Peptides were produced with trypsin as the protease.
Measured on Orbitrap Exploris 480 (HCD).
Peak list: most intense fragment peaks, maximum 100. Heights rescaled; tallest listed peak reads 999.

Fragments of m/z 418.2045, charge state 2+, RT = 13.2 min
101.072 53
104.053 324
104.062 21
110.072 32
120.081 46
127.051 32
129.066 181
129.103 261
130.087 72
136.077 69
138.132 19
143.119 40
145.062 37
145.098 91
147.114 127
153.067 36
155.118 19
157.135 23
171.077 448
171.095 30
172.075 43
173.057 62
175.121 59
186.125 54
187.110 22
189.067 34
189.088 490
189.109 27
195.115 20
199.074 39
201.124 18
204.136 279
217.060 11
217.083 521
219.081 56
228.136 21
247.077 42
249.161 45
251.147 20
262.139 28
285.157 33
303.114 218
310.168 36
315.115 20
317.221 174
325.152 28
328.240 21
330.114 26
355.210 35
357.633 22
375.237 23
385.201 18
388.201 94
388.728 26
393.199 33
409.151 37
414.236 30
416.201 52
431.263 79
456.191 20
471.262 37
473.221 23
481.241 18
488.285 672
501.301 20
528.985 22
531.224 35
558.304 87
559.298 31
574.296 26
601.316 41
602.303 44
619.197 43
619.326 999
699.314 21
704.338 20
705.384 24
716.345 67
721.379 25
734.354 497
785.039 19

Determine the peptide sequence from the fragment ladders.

The neutral mass calculated from the precursor m/z 418.2045 and charge 2+ is 834.394 Da.

We read the y series from the C-terminus, starting from water plus a proton (19.018):
y1 147.114: +128.096 = K
y2 204.136: +57.022 = G
y3 317.221: +113.085 = L/I
y4 431.263: +114.042 = N
y5 488.285: +57.022 = G
y6 619.326: +131.041 = M
y7 734.354: +115.028 = D
From the last y ion to the whole peptide (MH+): 101.05 = T

Matched to TDMGNLGK, 834.391 Da calc. Caveat: nothing in these steps tells L from I.

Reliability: almost certain, 99%
Peak identities:
147.114  y1
204.136  y2
317.221  y3
431.263  y4
488.285  y5
619.326  y6
310.168  y6^2
734.354  y7
217.083  b2
129.103  y1-H2O
130.087  y1-NH3
186.125  y2-H2O
187.110  y2-NH3
414.236  y4-NH3
471.262  y5-NH3
602.303  y6-NH3
716.345  y7-H2O
199.074  b2-H2O
330.114  b3-H2O
189.088  a2
219.081  DM-CO internal
228.136  NL internal
247.077  DM internal
285.157  GNL internal
303.114  MGN internal
416.201  MGNL internal
104.053  immonium M